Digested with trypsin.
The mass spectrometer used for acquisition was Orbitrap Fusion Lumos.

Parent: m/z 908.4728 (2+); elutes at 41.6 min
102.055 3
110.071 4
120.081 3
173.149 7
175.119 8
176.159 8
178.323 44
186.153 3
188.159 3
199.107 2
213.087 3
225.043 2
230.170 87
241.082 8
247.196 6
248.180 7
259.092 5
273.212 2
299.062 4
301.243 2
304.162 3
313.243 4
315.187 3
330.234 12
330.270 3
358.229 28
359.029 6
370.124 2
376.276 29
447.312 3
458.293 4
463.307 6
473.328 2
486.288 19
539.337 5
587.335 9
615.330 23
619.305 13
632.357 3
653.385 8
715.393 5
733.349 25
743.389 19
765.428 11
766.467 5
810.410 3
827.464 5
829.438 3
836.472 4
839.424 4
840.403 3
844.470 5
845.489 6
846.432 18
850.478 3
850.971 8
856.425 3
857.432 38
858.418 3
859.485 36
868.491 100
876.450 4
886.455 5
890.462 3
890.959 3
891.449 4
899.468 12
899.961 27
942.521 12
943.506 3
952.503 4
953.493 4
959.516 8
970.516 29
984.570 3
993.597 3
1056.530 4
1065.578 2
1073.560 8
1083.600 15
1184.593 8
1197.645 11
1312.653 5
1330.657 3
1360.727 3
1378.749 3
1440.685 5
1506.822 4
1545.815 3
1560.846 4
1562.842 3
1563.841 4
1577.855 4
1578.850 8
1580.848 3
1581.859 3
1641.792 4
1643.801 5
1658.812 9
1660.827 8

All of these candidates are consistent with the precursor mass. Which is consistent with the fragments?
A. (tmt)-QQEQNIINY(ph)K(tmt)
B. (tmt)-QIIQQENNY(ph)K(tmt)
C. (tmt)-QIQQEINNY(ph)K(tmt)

A

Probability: 99%
Peaks accounted for:
- tag ion, 230.170
- b5, 857.432
- p-H3PO4 2+, 859.485
- y1, 376.276
- b6, 970.516
- b1, 358.229
- p-NH3 2+, 899.961
- y3, 733.349
- b3, 615.330
- b4, 743.389
- b2, 486.288
- y4, 846.432
- b7, 1083.600
- y2, 619.305
- a1, 330.234
- p-H2O 2+, 899.468
- a6, 942.521
- b8, 1197.645
- a3, 587.335
- y6, 1073.560
- y5, 959.516
- y7-NH3, 1184.593
- b9, 1440.685
- y8-H2O, 1312.653
- a4, 715.393
- a2, 458.293
- b6-NH3, 953.493
- y6-NH3, 1056.530
- b5-H2O, 839.424
- b6-H2O, 952.503
- a5, 829.438
- y8, 1330.657
- immonium E, 102.055
- b5-NH3, 840.403